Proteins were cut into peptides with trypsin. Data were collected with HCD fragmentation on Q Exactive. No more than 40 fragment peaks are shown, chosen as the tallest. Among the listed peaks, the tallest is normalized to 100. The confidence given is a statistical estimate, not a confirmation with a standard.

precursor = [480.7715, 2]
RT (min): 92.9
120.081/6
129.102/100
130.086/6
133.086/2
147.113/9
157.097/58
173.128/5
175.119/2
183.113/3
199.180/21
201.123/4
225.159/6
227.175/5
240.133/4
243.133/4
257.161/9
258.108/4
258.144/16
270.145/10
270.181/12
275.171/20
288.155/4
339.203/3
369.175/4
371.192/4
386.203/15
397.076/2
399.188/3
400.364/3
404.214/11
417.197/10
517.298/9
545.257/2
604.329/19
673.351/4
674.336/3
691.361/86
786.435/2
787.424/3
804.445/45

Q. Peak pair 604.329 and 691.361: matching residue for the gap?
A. Difference 87.032, in line with serine (S) (residue mass 87.032).

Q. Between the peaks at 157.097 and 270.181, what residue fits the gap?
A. The separation is 113.084, consistent with leucine or isoleucine (L/I) at residue mass 113.084.

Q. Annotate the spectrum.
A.
  147.11 y1+ +K
  275.17 y2+ +Q
  404.21 y3+ +E
  517.30 y4+ +I
  604.33 y5+ +S
  691.36 y6+ +S
  804.45 y7+ +I
  157.10 b1+ +(carb)-I
  270.18 b2+ +I
  130.09 y1-NH3+
  257.16 y2-H2O+
  258.14 y2-NH3+
  386.20 y3-H2O+
  673.35 y6-H2O+
  674.34 y6-NH3+
  786.44 y7-H2O+
  787.42 y7-NH3+
  339.20 b3-H2O+
  129.10 a1+
  173.13 internal IS-CO
  183.11 internal IS-H2O
  201.12 internal IS
  243.13 internal IE
  258.11 internal EQ
  270.15 internal ISS-H2O
  288.16 internal ISS
  371.19 internal IEQ
  417.20 internal SSIE

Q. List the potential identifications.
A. (carb)-IISSIEQK
Est. probability: 0.85